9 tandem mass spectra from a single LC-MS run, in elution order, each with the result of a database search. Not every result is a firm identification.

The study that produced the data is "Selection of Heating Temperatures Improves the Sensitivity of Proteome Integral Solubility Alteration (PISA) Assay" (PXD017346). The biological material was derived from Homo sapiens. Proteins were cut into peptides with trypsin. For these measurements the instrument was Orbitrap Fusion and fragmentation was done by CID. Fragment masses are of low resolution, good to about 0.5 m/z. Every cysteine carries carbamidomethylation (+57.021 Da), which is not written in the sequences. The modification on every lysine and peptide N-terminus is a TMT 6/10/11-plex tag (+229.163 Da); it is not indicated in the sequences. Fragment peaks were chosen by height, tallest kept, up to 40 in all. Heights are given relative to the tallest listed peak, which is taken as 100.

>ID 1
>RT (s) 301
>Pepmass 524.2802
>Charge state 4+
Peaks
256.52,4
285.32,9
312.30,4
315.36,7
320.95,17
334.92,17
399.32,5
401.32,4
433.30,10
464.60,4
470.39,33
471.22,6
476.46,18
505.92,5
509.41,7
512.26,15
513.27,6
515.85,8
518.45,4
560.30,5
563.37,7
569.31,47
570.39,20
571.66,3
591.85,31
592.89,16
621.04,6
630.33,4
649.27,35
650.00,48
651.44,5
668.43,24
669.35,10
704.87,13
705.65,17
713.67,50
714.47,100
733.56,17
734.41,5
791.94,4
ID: GPQGVEDGDRPQPS(-18.01)SK - 45% or GPQGVEDGDRPQPSS(-18.01)K - 45%
Localization is not certain.
Ions assigned (best match): 285.32: b4^2 | 315.36: y4^2 | 334.92: b5^2 | 433.30: y10^3 | 476.46: b8-H2O^2 or y11^3 | 505.92: y7^2 | 512.26: b3 | 513.27: b3 iso1 | 563.37: y8^2 | 569.31: b4 | 570.39: b4 iso1 | 591.85: y9^2 | 621.04: b10^2 | 649.27: y10^2 | 651.44: b5-NH3 | 668.43: b5 | 704.87: y11-H2O^2 | 713.67: y11^2 | 733.56: b12^2 | 791.94: y13^2

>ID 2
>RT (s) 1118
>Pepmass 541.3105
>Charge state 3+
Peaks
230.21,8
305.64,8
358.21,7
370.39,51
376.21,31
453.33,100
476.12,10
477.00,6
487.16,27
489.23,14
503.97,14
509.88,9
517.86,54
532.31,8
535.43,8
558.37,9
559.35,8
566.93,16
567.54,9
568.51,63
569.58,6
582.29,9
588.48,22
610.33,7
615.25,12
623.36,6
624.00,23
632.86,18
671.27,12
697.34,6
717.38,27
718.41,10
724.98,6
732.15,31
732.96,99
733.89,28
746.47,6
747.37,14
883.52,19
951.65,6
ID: unknown

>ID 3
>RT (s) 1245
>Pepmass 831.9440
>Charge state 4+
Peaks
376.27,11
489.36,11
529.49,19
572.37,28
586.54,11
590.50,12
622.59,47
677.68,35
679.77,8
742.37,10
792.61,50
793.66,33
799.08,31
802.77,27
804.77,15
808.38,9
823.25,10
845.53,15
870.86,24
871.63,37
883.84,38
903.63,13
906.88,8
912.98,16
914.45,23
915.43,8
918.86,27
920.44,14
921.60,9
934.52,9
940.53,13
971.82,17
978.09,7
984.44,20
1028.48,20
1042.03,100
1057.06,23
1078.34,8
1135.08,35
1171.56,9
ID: NIDGIGDQEVIKPEN(+0.98)GEHQDSTLK - 98%
Share of listed intensity explained: 74%
Ions assigned: 376.27: y1 | 489.36: y2 | 529.49: y7^2 | 572.37: b3 | 586.54: b9^2 | 590.50: y3 | 622.59: y9^2 | 677.68: y4 | 679.77: y10^2 or y14-H2O^3 | 742.37: b5 | 792.61: y5 | 793.66: y5 iso1 | 802.77: b18^3 | 804.77: y17^3 | 870.86: b12^2 | 883.84: b20^3 | 914.45: b7 | 915.43: b7 iso1 | 920.44: y6 | 921.60: y6 iso1 | 971.82: y13^2 | 984.44: b14^2 | 1028.48: y14^2 | 1042.03: b15^2 | 1135.08: b17^2 | 1171.56: b9

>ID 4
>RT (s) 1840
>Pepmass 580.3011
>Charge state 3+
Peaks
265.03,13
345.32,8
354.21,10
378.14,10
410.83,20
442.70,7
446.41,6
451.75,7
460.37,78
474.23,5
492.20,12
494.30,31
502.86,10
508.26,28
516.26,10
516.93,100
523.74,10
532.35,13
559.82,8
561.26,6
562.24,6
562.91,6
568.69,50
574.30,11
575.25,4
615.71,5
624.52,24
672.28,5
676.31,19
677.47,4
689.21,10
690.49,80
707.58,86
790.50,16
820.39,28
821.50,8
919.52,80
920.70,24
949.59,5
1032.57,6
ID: LMTTNEIQSNIYT(-18.01) - 60% or LMTTNEIQS(-18.01)NIYT - 20%
Localization is not certain.
Ions assigned (best match): 265.03: y2 | 345.32: y6-H2O^2 | 378.14: y3 | 446.41: a2 | 460.37: b6^2 | 492.20: y4 | 516.93: b7^2 | 561.26: y5-H2O | 574.30: precursor-H2O^3 | 624.52: b9^2 | 672.28: b10-H2O^2 | 676.31: b4 | 677.47: b4 iso1 | 707.58: y6 | 790.50: b5 | 820.39: y7 | 821.50: y7 iso1 | 919.52: b6 | 920.70: b6 iso1 | 949.59: y8 | 1032.57: b7

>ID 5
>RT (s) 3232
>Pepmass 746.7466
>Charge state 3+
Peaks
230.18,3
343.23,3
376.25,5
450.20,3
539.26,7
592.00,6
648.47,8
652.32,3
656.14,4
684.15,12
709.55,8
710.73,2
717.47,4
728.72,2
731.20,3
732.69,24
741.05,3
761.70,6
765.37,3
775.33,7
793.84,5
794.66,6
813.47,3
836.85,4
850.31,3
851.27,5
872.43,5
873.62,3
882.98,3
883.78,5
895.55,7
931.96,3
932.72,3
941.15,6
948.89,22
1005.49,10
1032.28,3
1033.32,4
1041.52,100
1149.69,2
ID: no peptide assigned

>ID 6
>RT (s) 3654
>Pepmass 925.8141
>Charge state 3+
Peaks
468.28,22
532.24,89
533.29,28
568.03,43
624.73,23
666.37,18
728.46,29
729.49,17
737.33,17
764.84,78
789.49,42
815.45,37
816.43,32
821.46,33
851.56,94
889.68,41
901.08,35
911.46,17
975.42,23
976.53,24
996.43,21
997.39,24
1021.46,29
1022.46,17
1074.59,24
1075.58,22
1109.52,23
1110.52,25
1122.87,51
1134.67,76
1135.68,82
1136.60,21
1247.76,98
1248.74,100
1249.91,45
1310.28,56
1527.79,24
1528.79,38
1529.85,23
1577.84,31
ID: FSLDEEAILPDQ(+0.98)IVCSPVPM(+15.99)LR - 80%
Ions assigned: 532.24: y4 | 533.29: y4 iso1 | 728.46: y6 | 729.49: y6 iso1 | 764.84: y13^2 | 815.45: y7 | 821.46: b5 or y14^2 | 851.56: b13^2 | 901.08: b14^2 | 975.42: y8 | 1021.46: b7 | 1022.46: b7 iso1 | 1074.59: y9 | 1122.87: b18^2 | 1134.67: b8 | 1247.76: b9 | 1528.79: y13 | 1529.85: y13 iso1

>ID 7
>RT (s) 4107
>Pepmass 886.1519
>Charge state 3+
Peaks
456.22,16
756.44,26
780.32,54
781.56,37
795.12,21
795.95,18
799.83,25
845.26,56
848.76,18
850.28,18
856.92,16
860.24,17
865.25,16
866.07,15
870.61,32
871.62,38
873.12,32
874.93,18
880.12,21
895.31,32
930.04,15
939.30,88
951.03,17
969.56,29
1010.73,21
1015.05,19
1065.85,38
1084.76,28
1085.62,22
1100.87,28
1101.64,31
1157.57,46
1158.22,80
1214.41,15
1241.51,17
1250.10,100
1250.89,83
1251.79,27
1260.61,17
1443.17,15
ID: ILATGANVILTTGGIDDMCLK with a sodium ion in place of a proton (+21.982 Da) (unlocalised) - 40%
Ions assigned: 456.22: b2 | 756.44: b6 or b14^2 | 780.32: y4 | 870.61: b7 | 880.12: precursor-H2O^3 | 895.31: y5 | 930.04: b17-H2O^2 | 939.30: b17^2 | 951.03: y15^2 | 969.56: b8 | 1015.05: y17^2 | 1065.85: y18^2 | 1084.76: b19^2 | 1100.87: y19^2 | 1157.57: y20^2 | 1241.51: y9-H2O

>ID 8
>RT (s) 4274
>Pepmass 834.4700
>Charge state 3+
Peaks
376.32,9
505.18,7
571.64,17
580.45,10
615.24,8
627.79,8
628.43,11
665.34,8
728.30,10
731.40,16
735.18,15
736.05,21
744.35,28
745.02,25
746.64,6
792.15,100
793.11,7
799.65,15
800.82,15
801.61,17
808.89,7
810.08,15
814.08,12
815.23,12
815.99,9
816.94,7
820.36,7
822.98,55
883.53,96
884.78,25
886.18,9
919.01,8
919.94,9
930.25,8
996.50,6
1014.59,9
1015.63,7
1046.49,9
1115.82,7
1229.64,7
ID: EITLLMQTLNTLST(-18.01)PEEK - 60% or EITLLMQTLNTLS(-18.01)TPEEK - 20%
Localization is not certain.
Ions assigned (best match): 376.32: y1 | 580.45: b8^2 | 615.24: y9^2 | 731.40: y4 | 744.35: b11^2 | 792.15: b12-H2O^2 | 799.65: b5 | 800.82: b12^2 | 883.53: y6-H2O | 886.18: b14^2 | 996.50: y7-H2O | 1014.59: y7 | 1115.82: y8 | 1229.64: y9

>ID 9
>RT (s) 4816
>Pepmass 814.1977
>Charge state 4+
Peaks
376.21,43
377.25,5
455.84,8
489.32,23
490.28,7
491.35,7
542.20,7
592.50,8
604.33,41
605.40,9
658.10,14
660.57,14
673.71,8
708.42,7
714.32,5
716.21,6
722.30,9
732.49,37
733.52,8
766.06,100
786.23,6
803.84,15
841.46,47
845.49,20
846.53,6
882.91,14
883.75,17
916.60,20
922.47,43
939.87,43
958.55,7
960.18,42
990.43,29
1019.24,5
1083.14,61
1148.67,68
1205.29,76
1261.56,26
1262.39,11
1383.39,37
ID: RGPTGVIATTMTDSFLTGQ(+0.98)MLLQDLK - 50%
Ions assigned: 376.21: y1 | 377.25: y1 iso1 | 455.84: b7^2 | 489.32: y2 | 490.28: y2 iso1 | 491.35: b8^2 | 592.50: b10^2 | 604.33: y3 | 605.40: y3 iso1 | 658.10: b11^2 | 708.42: b12^2 | 714.32: y4-H2O | 732.49: y4 | 733.52: y4 iso1 | 766.06: b13^2 | 845.49: y5 | 846.53: y5 iso1 | 882.91: b15^2 | 939.87: b16^2 | 958.55: y6 | 990.43: b17^2 | 1083.14: b19^2 | 1148.67: b20^2 | 1205.29: b21^2 | 1261.56: b22^2 | 1383.39: b24^2